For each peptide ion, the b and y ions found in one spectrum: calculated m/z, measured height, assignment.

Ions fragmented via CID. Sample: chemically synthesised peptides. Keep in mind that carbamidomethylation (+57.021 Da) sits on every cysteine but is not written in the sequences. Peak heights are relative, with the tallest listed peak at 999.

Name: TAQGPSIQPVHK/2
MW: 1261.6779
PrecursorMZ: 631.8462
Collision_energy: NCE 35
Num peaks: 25
284.172 132 y2
301.151 52 b3
358.172 119 b4
361.221 6 y6(2+)
383.240 20 y3
453.264 117 y8(2+)
455.225 20 b5
480.293 965 y4
481.775 279 y9(2+)
542.257 25 b6
545.804 458 y10(2+)
558.793 173 b11(2+)
581.322 113 y11(2+)
608.352 254 y5
655.341 69 b7
721.436 128 y6
783.400 216 b8
808.468 60 y7
880.452 8 b9
905.520 749 y8
962.542 999 y9
979.521 105 b10
1090.600 37 y10
1116.580 181 b11
1161.637 1 y11

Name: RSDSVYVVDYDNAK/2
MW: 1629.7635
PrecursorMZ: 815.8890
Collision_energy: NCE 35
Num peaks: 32
244.140 9 b2
332.193 124 y3
359.167 145 b3
404.203 11 b7(2+)
446.199 43 b4
447.220 68 y4
453.738 6 b8(2+)
462.227 1 y8(2+)
511.251 4 b9(2+)
545.268 84 b5
593.293 51 y10(2+)
610.283 576 y5
650.296 6 b11(2+)
694.322 3 y12(2+)
707.318 28 b12(2+)
708.331 269 b6
725.310 231 y6
742.836 89 b13(2+)
807.400 397 b7
824.378 87 y7
906.468 489 b8
923.447 100 y8
1021.495 999 b9
1086.510 78 y9
1184.558 122 b10
1185.579 63 y10
1272.611 177 y11
1299.585 316 b11
1387.638 13 y12
1413.628 96 b12
1474.670 17 y13
1484.665 145 b13

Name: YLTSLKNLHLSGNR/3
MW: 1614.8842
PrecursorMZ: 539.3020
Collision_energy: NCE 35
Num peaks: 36
173.595 2 y3(2+)
175.119 9 y1
217.111 2 y4(2+)
273.653 5 y5(2+)
277.155 133 b2
289.162 4 y2
342.183 69 y6(2+)
346.183 45 y3
353.710 2 b6(2+)
378.202 43 b3
410.732 3 b7(2+)
433.215 301 y4
465.234 15 b4
467.274 5 b8(2+)
519.794 106 y9(2+)
546.299 288 y5
576.336 79 y10(2+)
578.318 53 b5
592.345 71 b10(2+)
619.852 223 y11(2+)
635.861 30 b11(2+)
664.372 7 b12(2+)
670.376 999 y12(2+)
683.358 53 y6
706.413 12 b6
721.394 15 b13(2+)
726.918 91 y13(2+)
796.442 22 y7
820.456 12 b7
910.485 40 y8
933.540 43 b8
1038.580 6 y9
1070.599 5 b9
1151.664 1 y10
1183.683 2 b10
1238.696 1 y11

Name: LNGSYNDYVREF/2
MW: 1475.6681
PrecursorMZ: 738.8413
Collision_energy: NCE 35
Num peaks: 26
228.134 75 b2
285.156 42 b3
295.129 33 y2
372.188 42 b4
451.230 999 y3
535.251 46 b5
550.298 431 y4
553.251 30 y8(2+)
591.781 94 b10(2+)
596.767 17 y9(2+)
625.278 118 y10(2+)
649.294 76 b6
656.302 561 b11(2+)
682.299 139 y11(2+)
713.362 451 y5
764.321 127 b7
828.389 266 y6
927.384 53 b8
942.432 417 y7
1026.453 127 b9
1105.495 246 y8
1182.554 151 b10
1192.527 99 y9
1249.548 337 y10
1311.596 20 b11
1363.591 12 y11

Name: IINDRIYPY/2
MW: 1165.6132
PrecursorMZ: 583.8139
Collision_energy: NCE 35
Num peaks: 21
182.081 10 y1
227.175 30 b2
279.134 718 y2
341.218 6 b3
356.195 1 y5(2+)
363.219 1 b6(2+)
442.197 110 y3
444.751 8 b7(2+)
456.245 3 b4
470.730 10 y7(2+)
493.277 171 b8(2+)
527.272 5 y8(2+)
555.281 5 y4
612.346 11 b5
711.382 4 y5
725.430 121 b6
826.409 9 y6
888.494 999 b7
940.452 135 y7
985.547 11 b8
1053.536 3 y8

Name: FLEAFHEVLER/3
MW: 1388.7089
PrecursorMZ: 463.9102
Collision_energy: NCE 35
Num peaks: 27
175.119 3 y1
209.126 1 y3(2+)
258.661 1 y4(2+)
261.160 102 b2
304.162 4 y2
323.182 1 y5(2+)
373.187 7 b6(2+)
390.202 16 b3
391.711 15 y6(2+)
417.246 13 y3
437.708 8 b7(2+)
465.246 1 y7(2+)
487.243 3 b8(2+)
500.764 71 y8(2+)
516.314 8 y4
543.785 2 b9(2+)
565.285 999 y9(2+)
608.306 2 b10(2+)
608.308 2 b5
621.828 130 y10(2+)
645.357 17 y5
745.367 1 b6
782.416 5 y6
874.409 1 b7
929.484 1 y7
973.478 1 b8
1000.521 1 y8

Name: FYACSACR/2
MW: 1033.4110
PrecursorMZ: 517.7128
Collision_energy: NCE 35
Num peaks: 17
175.119 14 y1
247.113 2 y4(2+)
311.139 311 b2
327.128 6 y5(2+)
335.150 42 y2
362.647 44 y6(2+)
382.176 126 b3
406.187 58 y3
444.179 50 y7(2+)
493.219 149 y4
542.207 40 b4
629.239 15 b5
653.249 299 y5
700.276 20 b6
724.286 999 y6
860.307 18 b7
887.350 43 y7

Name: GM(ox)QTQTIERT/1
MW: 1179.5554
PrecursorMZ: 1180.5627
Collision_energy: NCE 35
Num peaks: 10
518.293 242 y4
619.341 112 y5
663.277 55 b6
747.400 215 y6
776.361 92 b7
848.447 350 y7
905.403 19 b8
976.506 466 y8
1061.504 999 b9
1123.541 31 y9

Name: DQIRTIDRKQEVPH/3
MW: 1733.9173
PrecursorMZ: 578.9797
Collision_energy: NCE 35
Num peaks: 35
156.077 1 y1
241.124 5 y4(2+)
244.093 43 b2
253.130 147 y2
257.143 6 b4(2+)
305.153 4 y5(2+)
307.666 9 b5(2+)
352.198 32 y3
357.177 18 b3
364.208 8 b6(2+)
369.201 21 y6(2+)
421.722 12 b7(2+)
447.251 108 y7(2+)
481.241 36 y4
499.773 215 b8(2+)
513.278 66 b4
561.307 176 y9(2+)
563.820 335 b9(2+)
609.299 15 y5
614.326 28 b5
689.881 46 y11(2+)
692.371 509 b11(2+)
727.410 44 b6
737.394 30 y6
741.905 999 b12(2+)
746.423 37 y12(2+)
790.431 324 b13(2+)
810.452 13 y13(2+)
842.437 175 b7
893.495 7 y7
998.538 5 b8
1008.522 1 y8
1222.654 4 y10
1254.691 1 b10
1378.755 1 y11

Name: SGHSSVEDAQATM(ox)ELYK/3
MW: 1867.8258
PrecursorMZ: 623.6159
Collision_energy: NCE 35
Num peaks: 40
212.134 1 y3(2+)
276.655 2 y4(2+)
282.120 14 b3
310.176 269 y2
342.651 12 b7(2+)
369.152 18 b4
400.164 174 b8(2+)
400.697 174 y6(2+)
423.260 47 y3
435.683 607 b9(2+)
436.215 607 y7(2+)
456.184 14 b5
499.712 999 b10(2+)
500.244 999 y8(2+)
535.231 506 b11(2+)
535.763 336 y9(2+)
552.303 115 y4
555.252 60 b6
585.755 129 b12(2+)
593.276 32 y10(2+)
657.798 4 y11(2+)
659.272 70 b13(2+)
684.295 107 b7
699.338 186 y5
707.332 5 y12(2+)
723.794 121 b14(2+)
750.848 2 y13(2+)
794.364 9 y14(2+)
799.322 166 b8
800.386 792 y6
861.867 739 b16(2+)
862.893 47 y15(2+)
870.359 311 b9
871.423 770 y7
998.417 182 b10
999.482 187 y8
1069.454 38 b11
1070.519 24 y9
1170.502 4 b12
1185.546 2 y10

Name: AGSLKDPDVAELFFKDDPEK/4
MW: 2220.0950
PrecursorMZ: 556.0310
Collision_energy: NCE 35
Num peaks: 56
187.108 1 y3(2+)
216.098 7 b3
229.142 1 b5(2+)
244.457 3 y6(3+)
276.155 2 y2
302.135 1 y5(2+)
329.182 11 b4
335.182 1 b7(2+)
342.503 1 y8(3+)
366.182 5 y6(2+)
373.208 116 y3
380.197 1 y9(3+)
392.695 28 b8(2+)
423.212 8 y10(3+)
439.716 14 y7(2+)
442.230 77 b9(2+)
446.891 99 y11(3+)
457.277 12 b5
477.748 18 b10(2+)
479.914 236 y12(3+)
488.235 10 y4
513.251 50 y8(2+)
518.256 8 y13(3+)
540.287 20 b15(3+)
542.269 25 b11(2+)
550.607 1 y14(3+)
569.793 51 y9(2+)
572.304 22 b6
588.949 6 y15(3+)
598.812 12 b12(2+)
603.262 9 y5
631.647 113 y16(3+)
634.314 259 y10(2+)
649.323 3 b18(3+)
669.832 999 y11(2+)
672.346 10 b13(2+)
692.337 13 b19(3+)
717.360 47 y19(3+)
719.367 308 y12(2+)
731.357 4 y6
745.880 5 b14(2+)
776.880 35 y13(2+)
784.384 93 b8
809.927 4 b15(2+)
825.406 12 y14(2+)
867.441 6 b16(2+)
878.425 4 y7
882.920 3 y15(2+)
883.452 18 b9
954.489 2 b10
973.481 1 b18(2+)
1003.509 1 y17(2+)
1025.494 1 y8
1083.532 1 b11
1138.578 1 y9
1196.616 1 b12

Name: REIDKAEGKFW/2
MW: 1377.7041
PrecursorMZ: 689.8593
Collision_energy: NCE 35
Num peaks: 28
205.097 16 y1
286.151 16 b2
321.682 2 b5(2+)
352.166 101 y2
357.201 10 b6(2+)
369.184 5 y6(2+)
399.235 23 b3
421.722 15 b7(2+)
433.232 2 y7(2+)
450.233 15 b8(2+)
480.261 18 y3
514.262 999 b4
514.280 999 b9(2+)
537.282 83 y4
547.287 2 y9(2+)
587.814 572 b10(2+)
642.357 60 b5
666.325 25 y5
713.394 36 b6
737.362 25 y6
842.437 154 b7
865.457 162 y7
899.458 48 b8
980.484 12 y8
1027.553 124 b9
1093.568 6 y9
1174.621 4 b10
1222.610 10 y10